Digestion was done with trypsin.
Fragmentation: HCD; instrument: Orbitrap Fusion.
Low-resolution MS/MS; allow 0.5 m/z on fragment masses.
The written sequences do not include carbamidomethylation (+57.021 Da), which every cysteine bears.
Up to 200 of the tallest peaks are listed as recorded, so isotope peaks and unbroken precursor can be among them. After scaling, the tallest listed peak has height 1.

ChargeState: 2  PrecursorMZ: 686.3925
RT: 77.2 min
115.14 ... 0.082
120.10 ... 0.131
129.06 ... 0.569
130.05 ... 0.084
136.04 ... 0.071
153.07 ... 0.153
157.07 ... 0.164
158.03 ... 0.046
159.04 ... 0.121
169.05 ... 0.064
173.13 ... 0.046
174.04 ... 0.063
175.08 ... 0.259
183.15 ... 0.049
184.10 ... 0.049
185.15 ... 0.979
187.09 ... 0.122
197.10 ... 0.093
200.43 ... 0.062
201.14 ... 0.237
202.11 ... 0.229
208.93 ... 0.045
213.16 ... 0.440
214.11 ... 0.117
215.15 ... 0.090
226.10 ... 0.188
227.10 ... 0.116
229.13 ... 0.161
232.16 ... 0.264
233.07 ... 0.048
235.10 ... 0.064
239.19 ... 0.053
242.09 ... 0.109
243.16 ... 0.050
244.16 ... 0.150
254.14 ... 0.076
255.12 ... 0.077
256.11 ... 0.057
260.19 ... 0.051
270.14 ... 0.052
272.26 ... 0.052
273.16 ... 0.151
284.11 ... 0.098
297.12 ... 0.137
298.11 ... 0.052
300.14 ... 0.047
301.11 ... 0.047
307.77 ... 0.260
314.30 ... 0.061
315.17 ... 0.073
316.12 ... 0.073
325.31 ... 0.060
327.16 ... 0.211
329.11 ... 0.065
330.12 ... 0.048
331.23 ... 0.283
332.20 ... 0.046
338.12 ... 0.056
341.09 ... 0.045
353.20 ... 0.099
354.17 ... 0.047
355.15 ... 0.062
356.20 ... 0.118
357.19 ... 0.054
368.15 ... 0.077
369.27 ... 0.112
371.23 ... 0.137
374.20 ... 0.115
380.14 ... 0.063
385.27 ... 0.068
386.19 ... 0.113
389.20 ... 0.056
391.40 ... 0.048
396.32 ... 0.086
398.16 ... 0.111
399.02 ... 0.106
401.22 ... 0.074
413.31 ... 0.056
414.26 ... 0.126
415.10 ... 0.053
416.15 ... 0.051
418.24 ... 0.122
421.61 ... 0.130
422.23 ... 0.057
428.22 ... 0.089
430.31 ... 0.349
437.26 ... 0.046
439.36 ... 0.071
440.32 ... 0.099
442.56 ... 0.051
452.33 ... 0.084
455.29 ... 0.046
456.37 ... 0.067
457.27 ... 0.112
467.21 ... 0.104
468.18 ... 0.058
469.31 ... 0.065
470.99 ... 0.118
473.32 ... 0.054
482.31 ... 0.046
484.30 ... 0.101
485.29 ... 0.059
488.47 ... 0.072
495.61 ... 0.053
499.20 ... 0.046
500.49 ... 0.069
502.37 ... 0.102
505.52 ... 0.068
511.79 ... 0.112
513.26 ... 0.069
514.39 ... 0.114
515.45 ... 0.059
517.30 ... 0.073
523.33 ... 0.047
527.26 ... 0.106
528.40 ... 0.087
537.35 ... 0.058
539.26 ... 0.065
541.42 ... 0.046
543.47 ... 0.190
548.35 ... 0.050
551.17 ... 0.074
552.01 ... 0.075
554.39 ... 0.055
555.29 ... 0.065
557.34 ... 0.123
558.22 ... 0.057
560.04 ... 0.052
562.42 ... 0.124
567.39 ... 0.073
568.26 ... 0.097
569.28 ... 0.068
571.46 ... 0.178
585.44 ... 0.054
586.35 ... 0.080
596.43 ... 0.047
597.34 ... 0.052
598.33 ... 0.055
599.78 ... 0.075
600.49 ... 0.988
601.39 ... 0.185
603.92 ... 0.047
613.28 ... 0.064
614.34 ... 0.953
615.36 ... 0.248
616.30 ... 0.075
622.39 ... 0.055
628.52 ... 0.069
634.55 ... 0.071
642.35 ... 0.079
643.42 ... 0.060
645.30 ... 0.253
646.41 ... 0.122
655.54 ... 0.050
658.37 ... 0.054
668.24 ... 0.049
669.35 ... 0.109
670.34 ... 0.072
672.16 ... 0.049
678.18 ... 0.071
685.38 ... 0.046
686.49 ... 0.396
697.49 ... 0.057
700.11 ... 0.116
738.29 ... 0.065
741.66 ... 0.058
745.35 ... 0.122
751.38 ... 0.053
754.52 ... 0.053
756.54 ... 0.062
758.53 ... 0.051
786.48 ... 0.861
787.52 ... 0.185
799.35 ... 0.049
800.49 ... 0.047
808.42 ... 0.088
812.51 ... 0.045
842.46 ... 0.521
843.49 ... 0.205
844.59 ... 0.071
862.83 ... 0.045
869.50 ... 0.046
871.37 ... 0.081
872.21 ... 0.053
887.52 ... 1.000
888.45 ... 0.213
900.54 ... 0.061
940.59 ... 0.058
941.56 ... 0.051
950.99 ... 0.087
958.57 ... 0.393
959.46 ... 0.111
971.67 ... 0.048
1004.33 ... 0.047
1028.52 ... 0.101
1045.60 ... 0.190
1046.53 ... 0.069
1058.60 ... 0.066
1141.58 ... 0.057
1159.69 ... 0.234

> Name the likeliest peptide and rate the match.
LVNSATWGLVVGR
Certainty: 99%
Next best: none close

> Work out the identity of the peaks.
175.08 y1, 232.16 y2, 331.23 y3, 430.31 y4, 543.47 y5, 600.49 y6, 786.48 y7, 887.52 y8, 958.57 y9, 1045.60 y10, 1159.69 y11, 213.16 b2, 327.16 b3, 414.26 b4, 586.35 b6, 413.31 y4-NH3, 869.50 y8-H2O, 940.59 y9-H2O, 1141.58 y11-H2O, 396.32 b4-H2O, 467.21 b5-H2O, 568.26 b6-H2O, 185.15 a2, 386.19 a4, 457.27 a5, 159.04 imm(W), 601.39 y6 iso1, 787.52 y7 iso1, 888.45 y8 iso1, 959.46 y9 iso1, 1046.53 y10 iso1

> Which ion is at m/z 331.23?
The peak at m/z 331.23 is the ion y3, which here means the last 3 residues (VGR), charge 1+.